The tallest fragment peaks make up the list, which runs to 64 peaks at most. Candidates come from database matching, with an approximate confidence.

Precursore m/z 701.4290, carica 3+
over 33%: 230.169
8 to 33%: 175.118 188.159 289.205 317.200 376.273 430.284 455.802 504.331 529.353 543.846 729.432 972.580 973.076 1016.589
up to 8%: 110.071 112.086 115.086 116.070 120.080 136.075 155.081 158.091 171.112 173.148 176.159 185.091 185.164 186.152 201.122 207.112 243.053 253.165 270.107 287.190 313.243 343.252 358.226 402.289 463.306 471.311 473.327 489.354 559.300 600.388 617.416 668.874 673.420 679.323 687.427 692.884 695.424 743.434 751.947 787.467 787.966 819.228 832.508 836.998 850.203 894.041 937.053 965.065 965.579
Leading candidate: [+229.1629]-SIVAEK[+229.1629]PSSQLQK[+229.1629] (0.99)
Mods: a TMT 6/10/11-plex tag on the N-terminus, a TMT 6/10/11-plex tag on K6 and a TMT 6/10/11-plex tag on K13 | Precursor error: -3.0 ppm | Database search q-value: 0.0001 | Taxon: Rattus norvegicus | Neutral mass: 2101.265 Da | Residues whose order the peaks leave open: P7-S8, S9-Q10
Fragment matches: 230.169 cleaved tag | 289.205 a_1 | 317.200 b_1 | 376.273 y_1 | 402.289 a_2 | 430.284 b_2 | 504.331 y_2 | 529.353 b_3 | 543.846 b_6^2+ | 600.388 b_4 | 617.416 y_3 | 687.427 y_8^2+ | 695.424 precursor-18^3+ | 729.432 b_5 | 743.434 b_10^2+ | 751.947 y_9^2+ | 787.467 y_10^2+ | 787.966 y_10^2+ isotope | 832.508 y_5 | 836.998 y_11^2+ | 1016.589 y_7

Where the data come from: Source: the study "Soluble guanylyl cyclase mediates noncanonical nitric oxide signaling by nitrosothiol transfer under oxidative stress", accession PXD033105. Organisms in this study: Mus musculus and Rattus norvegicus. Digestion of the proteins employed trypsin. Acquisition was done on Q Exactive HF.